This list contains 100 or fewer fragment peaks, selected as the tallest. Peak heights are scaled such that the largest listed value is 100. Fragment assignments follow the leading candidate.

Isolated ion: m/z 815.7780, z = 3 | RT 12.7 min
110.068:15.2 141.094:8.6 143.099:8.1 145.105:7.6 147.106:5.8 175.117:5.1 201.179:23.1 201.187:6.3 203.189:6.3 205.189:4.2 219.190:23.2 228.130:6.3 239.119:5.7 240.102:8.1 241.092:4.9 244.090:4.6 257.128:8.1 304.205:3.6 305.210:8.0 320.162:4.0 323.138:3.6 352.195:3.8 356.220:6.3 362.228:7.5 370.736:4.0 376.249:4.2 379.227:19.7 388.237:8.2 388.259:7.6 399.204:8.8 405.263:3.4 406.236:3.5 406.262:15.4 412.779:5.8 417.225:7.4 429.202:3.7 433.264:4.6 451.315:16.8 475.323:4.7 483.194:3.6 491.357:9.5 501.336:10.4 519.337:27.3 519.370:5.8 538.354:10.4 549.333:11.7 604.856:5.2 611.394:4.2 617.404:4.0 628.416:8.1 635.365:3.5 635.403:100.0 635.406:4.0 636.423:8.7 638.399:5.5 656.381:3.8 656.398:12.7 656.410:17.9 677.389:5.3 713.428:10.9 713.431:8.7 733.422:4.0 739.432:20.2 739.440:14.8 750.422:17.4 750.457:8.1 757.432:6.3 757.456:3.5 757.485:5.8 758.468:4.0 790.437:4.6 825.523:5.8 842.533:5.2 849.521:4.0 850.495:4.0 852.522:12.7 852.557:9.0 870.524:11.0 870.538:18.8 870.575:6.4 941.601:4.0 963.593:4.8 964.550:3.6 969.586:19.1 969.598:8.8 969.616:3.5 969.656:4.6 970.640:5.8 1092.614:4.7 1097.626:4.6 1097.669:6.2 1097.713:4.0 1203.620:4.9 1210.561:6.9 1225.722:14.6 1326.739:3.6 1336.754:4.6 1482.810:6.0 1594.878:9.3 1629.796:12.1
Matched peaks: 451.315: y1; 538.354: y2; 635.403: y3; 750.422: y4; 406.262: b1; 519.337: b2; 656.398: b3; 757.456: b4; 379.227: b4^2; 870.538: b5; 969.598: b6; 1097.669: b7; 549.333: b7^2; 1225.722: b8; 677.389: b9^2; 1482.810: b10; 617.404: y3-H2O; 1203.620: y8-NH3; 501.336: b2-H2O; 638.399: b3-H2O; 739.440: b4-H2O; 852.522: b5-H2O; 604.856: b8-NH3^2; 1336.754: b9-NH3; 790.437: b11-NH3^2; 491.357: a2; 628.416: a3; 842.533: a5; 941.601: a6; 244.090: internal EN; 352.195: internal LHT; 305.210: tag ion
Possible identities:
  (+304.21)-TLHTIVQQQENVDPSK(+304.21)	firm
Elemental formula: C92[13C]14H177N29[15N]2O34
Monoisotopic mass: 2444.3485 Da
Matched intensity: 46%
Precursor neutral mass: 2444.312 Da

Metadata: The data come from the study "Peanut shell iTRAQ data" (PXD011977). The specimen is from Arachis hypogaea. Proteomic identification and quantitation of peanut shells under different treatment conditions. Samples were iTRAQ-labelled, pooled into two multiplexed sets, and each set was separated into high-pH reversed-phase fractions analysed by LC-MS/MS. Conditions of this sample: run type: fraction series; material: shell; extract: high-pH reversed-phase peptide fraction; itraq channels: mixed treatment conditions. The proteins were cleaved with trypsin. Measurements were performed with TripleTOF 5600 as the instrument.